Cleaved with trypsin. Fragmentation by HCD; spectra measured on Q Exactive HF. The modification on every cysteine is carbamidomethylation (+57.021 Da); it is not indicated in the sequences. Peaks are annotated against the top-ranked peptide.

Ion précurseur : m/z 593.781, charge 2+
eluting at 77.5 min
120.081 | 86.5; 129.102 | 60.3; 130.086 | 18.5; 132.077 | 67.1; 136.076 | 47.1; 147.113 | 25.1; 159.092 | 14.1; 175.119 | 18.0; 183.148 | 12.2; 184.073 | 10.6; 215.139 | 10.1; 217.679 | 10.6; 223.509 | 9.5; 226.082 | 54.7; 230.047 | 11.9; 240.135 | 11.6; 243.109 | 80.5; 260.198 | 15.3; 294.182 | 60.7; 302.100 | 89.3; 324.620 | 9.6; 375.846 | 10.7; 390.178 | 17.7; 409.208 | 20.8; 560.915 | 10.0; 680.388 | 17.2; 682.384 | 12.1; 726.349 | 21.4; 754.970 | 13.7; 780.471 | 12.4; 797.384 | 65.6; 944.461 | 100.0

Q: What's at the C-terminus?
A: Lysine [K].

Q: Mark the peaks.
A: y1 +K (147.113), y2 +F (294.182), y3 +D (409.208), y6 +MSV (726.349), y7 +A (797.384), y8 +F (944.461), b2 +NQ (243.109), b3 +F (390.178), y1-H2O (129.102), y1-NH3 (130.086), b2-NH3 (226.082), Imm-F (120.081)

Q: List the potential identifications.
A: NQFAMSVDFK
Reliability: 99%